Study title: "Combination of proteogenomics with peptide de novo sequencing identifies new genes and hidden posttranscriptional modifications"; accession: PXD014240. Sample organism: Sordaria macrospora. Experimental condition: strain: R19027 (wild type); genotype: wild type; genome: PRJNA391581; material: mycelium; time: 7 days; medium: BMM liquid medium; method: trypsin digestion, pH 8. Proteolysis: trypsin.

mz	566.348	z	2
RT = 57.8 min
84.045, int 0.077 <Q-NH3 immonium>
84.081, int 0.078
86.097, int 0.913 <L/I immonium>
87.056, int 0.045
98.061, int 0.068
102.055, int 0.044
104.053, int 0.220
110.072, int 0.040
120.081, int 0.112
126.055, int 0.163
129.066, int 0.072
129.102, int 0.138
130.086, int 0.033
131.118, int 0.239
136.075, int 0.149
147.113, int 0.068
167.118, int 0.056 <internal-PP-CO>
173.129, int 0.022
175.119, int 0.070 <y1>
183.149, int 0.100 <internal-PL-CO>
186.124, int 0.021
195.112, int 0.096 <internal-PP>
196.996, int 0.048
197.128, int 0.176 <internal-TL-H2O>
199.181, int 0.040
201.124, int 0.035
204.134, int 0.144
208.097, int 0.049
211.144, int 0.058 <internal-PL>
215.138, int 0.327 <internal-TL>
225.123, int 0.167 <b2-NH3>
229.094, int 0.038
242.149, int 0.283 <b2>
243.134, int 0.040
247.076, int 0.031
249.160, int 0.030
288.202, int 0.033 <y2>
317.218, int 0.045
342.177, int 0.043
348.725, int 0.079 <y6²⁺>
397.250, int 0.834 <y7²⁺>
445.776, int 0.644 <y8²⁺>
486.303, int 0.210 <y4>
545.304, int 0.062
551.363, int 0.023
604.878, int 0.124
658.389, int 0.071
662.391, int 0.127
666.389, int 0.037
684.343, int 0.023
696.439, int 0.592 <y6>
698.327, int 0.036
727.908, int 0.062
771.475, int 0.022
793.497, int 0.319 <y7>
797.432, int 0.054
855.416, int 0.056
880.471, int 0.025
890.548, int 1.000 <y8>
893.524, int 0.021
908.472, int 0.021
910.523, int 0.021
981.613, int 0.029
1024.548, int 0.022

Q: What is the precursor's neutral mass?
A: Neutral mass = 2 × (m/z − 1.00728) = 1130.681 Da.

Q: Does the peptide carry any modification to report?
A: Nope.

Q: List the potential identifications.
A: LQPPPLPTLR (99%)
Probably co-isolated: EIMDARPILINNLGK/3 at m/z 566.32, with 147.113 -> y1; 204.134 -> y2; 243.134 -> b2; 317.218 -> y3; 545.304 -> y5; 658.389 -> y6; 771.475 -> y7; 981.613 -> y9